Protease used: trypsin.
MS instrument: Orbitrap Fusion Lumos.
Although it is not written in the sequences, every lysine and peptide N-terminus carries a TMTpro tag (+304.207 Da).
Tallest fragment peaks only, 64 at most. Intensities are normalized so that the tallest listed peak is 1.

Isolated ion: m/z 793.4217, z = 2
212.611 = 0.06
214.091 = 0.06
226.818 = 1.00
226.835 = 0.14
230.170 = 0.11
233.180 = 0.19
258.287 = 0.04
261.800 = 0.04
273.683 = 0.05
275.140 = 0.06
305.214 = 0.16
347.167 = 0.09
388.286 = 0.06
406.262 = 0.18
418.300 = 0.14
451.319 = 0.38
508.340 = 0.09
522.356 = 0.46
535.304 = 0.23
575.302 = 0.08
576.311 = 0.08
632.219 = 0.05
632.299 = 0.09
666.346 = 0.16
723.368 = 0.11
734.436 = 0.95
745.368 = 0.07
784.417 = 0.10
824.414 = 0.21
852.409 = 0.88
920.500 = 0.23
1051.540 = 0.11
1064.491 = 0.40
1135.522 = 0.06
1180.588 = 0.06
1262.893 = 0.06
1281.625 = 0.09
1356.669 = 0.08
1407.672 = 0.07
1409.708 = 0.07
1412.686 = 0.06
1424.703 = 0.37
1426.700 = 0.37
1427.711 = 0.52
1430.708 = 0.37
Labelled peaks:
  734.436 y4
  852.409 b5
  522.356 y2
  1064.491 b7
  451.319 y1
  535.304 b2
  920.500 y6
  824.414 a5
  406.262 b1
  305.214 intact tag
  666.346 b3
  723.368 b4
  1051.540 y7
  784.417 parent-H2O++
  1180.588 y8
  1135.522 b8
Best candidate: TEMGEPDAK (prob. 99%)
Modified residues: only the fixed ones | Theoretical neutral mass: 1584.8315 Da | Explained intensity: 51% | Observed mass: 1584.829 Da | Order not shown by the fragments: P6-D7